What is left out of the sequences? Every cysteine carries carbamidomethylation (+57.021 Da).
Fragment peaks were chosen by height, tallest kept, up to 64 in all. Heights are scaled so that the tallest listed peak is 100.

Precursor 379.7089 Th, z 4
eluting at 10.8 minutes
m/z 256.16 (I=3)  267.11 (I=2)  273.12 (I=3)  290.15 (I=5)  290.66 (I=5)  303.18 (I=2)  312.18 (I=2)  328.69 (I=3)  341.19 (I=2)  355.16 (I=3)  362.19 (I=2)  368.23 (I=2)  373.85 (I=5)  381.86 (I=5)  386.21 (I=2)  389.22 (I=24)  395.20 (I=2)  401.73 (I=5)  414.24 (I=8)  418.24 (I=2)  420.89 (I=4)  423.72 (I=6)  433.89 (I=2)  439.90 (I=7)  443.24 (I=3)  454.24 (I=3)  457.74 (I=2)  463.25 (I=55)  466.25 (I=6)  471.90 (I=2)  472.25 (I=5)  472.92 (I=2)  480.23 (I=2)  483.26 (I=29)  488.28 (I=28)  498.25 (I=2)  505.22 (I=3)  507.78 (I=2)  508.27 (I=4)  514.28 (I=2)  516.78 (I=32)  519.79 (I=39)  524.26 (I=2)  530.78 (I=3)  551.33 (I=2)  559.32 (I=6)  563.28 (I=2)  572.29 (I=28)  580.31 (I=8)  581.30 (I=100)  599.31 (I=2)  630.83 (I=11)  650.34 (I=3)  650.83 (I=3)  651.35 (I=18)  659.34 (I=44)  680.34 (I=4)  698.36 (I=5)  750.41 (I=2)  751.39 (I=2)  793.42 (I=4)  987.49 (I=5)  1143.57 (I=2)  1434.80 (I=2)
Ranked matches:
1) VVGVETERVEKDR (0.99)
Mods: none
Molecular formula: C63H110N20O23
Precursor mass error: +0.8 ppm
Intensity explained: 45%
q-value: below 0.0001
Protein: Inner membrane protein YqiK (MXAN_3571, Q1D6G2)
Precursor neutral mass: 1514.806 Da
Order not shown by the fragments: R8-E10, D12-R13
Explained peaks:
  581.30 y9^2
  659.34 y11^2
  516.78 y8^2
  572.29 y9-H2O^2
  630.83 y10^2
  439.90 y11^3
  466.25 y7^2
  290.15 y2
  401.73 y6^2
  420.89 y10^3
  650.83 y11-NH3^2
  650.34 y11-H2O^2
  256.16 b3
  273.12 y2-NH3
  472.92 y12^3
  1143.57 y9-H2O
  507.78 y8-H2O^2
  418.24 y3
  457.74 y7-NH3^2
Another precursor seems to contribute: KPAADPAVVDR, 3+, precursor 380.21. Ions: b4 368.23, y3 389.22, b5 483.26, y4 488.28, y5 559.32, b6 580.31, b7 651.35, b8 750.41

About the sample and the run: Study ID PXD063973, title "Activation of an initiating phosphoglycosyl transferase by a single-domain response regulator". Sample: Myxococcus xanthus DK 1622. Sample details: strain: DK1622 background; material: cells. Enzymatic digestion was performed using trypsin. Instrument used: Orbitrap Exploris 480. Fragmentation used: HCD.